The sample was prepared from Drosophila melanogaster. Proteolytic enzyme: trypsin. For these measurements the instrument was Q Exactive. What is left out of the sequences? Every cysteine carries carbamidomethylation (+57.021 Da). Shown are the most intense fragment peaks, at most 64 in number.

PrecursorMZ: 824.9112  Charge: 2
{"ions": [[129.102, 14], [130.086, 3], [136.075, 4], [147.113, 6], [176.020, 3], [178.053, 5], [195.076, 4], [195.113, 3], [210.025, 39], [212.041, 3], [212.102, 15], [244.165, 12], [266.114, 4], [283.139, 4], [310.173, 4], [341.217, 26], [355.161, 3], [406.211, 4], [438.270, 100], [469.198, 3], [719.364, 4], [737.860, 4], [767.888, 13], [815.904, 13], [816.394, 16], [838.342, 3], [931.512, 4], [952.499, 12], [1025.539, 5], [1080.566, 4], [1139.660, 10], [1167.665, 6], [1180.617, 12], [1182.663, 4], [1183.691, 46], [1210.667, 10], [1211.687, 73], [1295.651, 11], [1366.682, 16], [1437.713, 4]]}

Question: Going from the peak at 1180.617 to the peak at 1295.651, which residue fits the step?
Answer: The distance between the peaks is 115.034, which fits the residue mass of aspartate (D), 115.027.

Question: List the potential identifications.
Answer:
  NPAADLDFRKDCVK [99%]

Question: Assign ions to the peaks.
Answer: 1366.682 y11; 816.394 precursor-17^2+; 212.102 b2; 129.102 y1-18; 767.888 y13^2+; 815.904 precursor-18^2+; 1180.617 y9; 952.499 y7; 1295.651 y10; 147.113 y1; 406.211 y3; 266.114 b3-17; 719.364 y12^2+; 283.139 b3; 195.076 b2-17; 1437.713 y12; 469.198 b5; 130.086 y1-17; 355.161 internal-PAAD

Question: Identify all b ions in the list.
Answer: b2, b3 and b5.

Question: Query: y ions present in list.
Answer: y1, y3, y7, y9, y10, y11, y12 and y13.

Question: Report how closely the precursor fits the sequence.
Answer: Against the calculated m/z of 824.9092, the error is +2.4 ppm.